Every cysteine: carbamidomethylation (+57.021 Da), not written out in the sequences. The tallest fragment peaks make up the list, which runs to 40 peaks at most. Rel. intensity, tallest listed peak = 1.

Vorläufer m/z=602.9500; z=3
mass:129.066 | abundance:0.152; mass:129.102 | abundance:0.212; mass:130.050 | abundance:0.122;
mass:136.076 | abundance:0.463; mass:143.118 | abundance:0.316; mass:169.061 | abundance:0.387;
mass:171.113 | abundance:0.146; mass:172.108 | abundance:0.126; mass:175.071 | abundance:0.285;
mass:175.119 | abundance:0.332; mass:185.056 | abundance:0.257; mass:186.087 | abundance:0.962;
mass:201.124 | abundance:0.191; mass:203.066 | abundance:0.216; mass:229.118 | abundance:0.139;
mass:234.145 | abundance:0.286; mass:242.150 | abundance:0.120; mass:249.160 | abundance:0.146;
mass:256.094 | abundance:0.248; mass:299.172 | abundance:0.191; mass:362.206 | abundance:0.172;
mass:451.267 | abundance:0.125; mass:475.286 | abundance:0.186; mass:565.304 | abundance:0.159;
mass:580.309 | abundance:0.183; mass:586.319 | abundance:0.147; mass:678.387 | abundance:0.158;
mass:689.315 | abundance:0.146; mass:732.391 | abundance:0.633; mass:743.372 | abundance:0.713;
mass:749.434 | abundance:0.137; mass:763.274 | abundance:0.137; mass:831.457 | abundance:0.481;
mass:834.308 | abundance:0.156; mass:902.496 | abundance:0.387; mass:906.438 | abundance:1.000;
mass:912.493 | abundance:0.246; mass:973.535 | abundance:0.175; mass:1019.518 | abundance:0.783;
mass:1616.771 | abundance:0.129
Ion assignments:
m/z 234.145: y2
m/z 362.206: y3
m/z 475.286: y4
m/z 732.391: y6
m/z 831.457: y7
m/z 902.496: y8
m/z 973.535: y9
m/z 203.066: b2
m/z 763.274: b8
m/z 834.308: b9
m/z 129.102: y1-H2O
m/z 586.319: y5-NH3
m/z 185.056: b2-H2O
m/z 256.094: b3-H2O
m/z 175.071: a2
m/z 242.150: internal-AAV
Assignment: DSASDTDAAAAVEQLQSK
Confidence: 0.99
Elemental formula: C72H119N21O33; Explained intensity: 35%; Bonds covered: 9 of 17; Organism: Verticillium dahliae; Neutral mass: 1805.828 Da; Residues the ladder does not order: D1-S2, A3-A8, E13-Q14, S17-K18

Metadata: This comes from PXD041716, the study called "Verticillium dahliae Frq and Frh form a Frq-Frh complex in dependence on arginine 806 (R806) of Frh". Biological source: Verticillium dahliae JR2. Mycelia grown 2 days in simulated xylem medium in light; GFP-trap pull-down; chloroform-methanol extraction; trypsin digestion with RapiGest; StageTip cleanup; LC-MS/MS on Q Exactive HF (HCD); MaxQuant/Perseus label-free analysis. Recorded for this sample: strain: JR2; material: mycelium; medium: simulated xylem medium; time: 2 days; extract: GFP pull-down eluate. Digestion enzyme: trypsin. The instrument was Q Exactive HF. Note that fragments of known charge are reported as if singly charged.